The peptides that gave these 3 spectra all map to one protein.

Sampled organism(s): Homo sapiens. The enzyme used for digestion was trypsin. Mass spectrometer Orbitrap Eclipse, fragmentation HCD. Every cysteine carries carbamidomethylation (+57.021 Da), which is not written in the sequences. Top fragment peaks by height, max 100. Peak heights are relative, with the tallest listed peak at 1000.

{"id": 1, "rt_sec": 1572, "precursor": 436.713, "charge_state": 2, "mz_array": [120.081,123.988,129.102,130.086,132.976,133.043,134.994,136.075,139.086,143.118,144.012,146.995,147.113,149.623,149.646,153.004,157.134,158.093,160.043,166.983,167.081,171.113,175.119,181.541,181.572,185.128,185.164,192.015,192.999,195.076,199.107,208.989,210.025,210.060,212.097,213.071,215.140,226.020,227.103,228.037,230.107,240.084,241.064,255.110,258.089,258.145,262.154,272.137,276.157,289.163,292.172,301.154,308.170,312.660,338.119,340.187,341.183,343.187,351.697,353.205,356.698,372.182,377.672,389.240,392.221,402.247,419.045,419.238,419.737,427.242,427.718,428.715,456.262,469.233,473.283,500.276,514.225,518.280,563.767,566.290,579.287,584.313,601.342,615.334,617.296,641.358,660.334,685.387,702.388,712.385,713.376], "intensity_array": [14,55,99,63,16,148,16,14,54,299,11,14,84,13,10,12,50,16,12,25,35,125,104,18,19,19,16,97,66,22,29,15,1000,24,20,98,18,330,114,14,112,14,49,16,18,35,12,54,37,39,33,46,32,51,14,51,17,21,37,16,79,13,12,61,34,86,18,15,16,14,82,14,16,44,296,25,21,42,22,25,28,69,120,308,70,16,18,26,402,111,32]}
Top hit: CPPELEK
Probability correct: 0.99
Assigned peaks:
129.102 → y1-H2O
130.086 → y1-NH3
133.043 → a1
147.113 → y1
240.084 → b2-H2O
258.089 → b2
258.145 → y2-H2O
276.157 → y2
308.170 → y5++
356.698 → y6++
389.240 → y3
500.276 → y4-H2O
518.280 → y4
615.334 → y5
712.385 → y6

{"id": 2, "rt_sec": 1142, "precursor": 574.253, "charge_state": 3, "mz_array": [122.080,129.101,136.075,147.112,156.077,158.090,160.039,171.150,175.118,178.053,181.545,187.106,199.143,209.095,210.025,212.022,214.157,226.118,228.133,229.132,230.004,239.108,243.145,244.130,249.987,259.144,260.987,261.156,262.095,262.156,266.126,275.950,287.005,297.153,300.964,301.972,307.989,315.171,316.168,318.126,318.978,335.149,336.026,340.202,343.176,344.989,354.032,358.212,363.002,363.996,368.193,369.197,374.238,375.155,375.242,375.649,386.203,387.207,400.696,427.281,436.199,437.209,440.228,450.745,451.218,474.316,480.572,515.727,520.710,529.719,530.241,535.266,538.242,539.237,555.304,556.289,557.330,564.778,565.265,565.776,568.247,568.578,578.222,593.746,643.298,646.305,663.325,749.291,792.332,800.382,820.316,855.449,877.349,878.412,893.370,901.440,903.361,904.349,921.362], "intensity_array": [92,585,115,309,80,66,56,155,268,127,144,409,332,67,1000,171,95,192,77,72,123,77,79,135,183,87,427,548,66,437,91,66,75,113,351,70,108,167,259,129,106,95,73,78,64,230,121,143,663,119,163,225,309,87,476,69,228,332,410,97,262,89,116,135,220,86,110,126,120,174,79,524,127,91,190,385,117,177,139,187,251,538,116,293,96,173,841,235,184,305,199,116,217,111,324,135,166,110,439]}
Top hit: RCTCNGATHQVTCR
Probability correct: 0.99
Assigned peaks:
158.090 → y1-NH3
175.118 → y1
318.126 → y2-NH3
335.149 → y2
400.696 → y6++
436.199 → y3
451.218 → y7++
520.710 → b9-H2O++
529.719 → b9++
535.266 → y4
568.247 → precursor-H2O+++
568.578 → precursor-NH3+++
578.222 → b4
593.746 → b10++
646.305 → y5-NH3
663.325 → y5
749.291 → b6
800.382 → y6
820.316 → b7
893.370 → a8
901.440 → y7
903.361 → b8-H2O
904.349 → b8-NH3
921.362 → b8

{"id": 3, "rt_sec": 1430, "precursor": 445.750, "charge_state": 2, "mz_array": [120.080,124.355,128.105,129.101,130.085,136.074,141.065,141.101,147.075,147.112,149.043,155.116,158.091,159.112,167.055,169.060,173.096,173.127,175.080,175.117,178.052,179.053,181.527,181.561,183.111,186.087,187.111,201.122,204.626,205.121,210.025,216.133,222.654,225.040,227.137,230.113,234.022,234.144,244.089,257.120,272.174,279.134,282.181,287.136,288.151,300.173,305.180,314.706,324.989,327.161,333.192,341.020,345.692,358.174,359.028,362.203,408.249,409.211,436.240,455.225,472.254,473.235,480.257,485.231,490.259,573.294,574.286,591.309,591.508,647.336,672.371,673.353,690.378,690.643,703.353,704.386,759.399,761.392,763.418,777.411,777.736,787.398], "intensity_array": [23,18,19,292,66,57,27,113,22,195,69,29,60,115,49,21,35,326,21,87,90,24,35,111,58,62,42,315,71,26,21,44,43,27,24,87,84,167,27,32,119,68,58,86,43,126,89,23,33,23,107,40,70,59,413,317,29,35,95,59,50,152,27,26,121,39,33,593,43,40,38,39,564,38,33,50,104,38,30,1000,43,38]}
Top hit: ISVTQGASK
Probability correct: 0.99
Assigned peaks:
129.101 → y1-H2O
130.085 → y1-NH3
147.112 → y1
158.091 → internal-QG-CO
173.127 → a2
183.111 → b2-H2O
186.087 → internal-QG
201.122 → b2
216.133 → y2-H2O
230.113 → internal-TQ
234.144 → y2
282.181 → b3-H2O
287.136 → internal-TQG
288.151 → y3-NH3
305.180 → y3
345.692 → y7++
358.174 → internal-TQGA
362.203 → y4
472.254 → y5-H2O
473.235 → y5-NH3
490.259 → y5
573.294 → y6-H2O
574.286 → y6-NH3
591.309 → y6
672.371 → y7-H2O
673.353 → y7-NH3
690.378 → y7
759.399 → y8-H2O
777.411 → y8

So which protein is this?
IgGFc-binding protein (FCGBP, Q9Y6R7).